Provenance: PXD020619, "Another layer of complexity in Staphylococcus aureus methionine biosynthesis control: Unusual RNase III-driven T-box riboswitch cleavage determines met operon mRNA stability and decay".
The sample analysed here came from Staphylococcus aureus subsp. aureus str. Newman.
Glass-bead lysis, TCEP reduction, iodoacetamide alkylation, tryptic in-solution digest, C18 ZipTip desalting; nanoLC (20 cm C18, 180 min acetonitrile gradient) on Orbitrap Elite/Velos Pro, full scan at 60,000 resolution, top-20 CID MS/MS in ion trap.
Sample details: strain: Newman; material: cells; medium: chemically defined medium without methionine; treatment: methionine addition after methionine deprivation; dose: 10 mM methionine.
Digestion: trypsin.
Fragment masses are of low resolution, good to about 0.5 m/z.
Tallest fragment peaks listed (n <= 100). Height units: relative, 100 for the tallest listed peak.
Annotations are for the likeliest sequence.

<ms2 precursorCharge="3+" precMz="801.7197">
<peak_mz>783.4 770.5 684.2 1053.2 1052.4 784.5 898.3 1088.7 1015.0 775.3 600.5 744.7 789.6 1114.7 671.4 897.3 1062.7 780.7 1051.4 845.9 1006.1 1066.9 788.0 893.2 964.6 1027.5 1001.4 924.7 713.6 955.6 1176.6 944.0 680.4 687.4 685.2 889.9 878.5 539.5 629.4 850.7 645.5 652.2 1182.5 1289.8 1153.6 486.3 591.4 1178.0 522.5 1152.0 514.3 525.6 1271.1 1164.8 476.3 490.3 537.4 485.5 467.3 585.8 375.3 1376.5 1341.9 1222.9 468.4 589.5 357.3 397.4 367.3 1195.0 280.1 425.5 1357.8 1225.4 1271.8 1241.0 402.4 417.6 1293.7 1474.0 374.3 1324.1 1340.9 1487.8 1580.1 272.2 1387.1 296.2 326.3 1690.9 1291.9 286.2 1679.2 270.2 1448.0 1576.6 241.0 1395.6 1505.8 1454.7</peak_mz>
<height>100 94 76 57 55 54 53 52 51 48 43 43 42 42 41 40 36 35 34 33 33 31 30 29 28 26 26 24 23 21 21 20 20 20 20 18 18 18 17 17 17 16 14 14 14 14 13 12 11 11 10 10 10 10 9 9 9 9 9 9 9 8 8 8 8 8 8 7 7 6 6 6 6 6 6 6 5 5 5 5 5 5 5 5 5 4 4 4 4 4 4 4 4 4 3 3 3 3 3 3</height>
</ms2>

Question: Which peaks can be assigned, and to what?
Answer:
m/z 286.2: y2
m/z 375.3: b3
m/z 476.3: b4
m/z 486.3: y4
m/z 600.5: y5
m/z 645.5: b11++
m/z 671.4: y12++
m/z 713.6: y6
m/z 744.7: b13-H2O++
m/z 770.5: y7
m/z 845.9: b15++
m/z 955.6: y17-H2O++
m/z 964.6: y17++
m/z 1015.0: y18++
m/z 1062.7: b9
m/z 1088.7: y19++
m/z 1114.7: y10
m/z 1176.6: b10
m/z 1271.8: b11-H2O
m/z 1289.8: b11
m/z 1341.9: y12
m/z 1487.8: b13-H2O
m/z 1505.8: b13
m/z 1690.9: b15

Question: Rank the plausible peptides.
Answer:
* NLFTGWEDVNLSEQGINEATR(+10) (99%)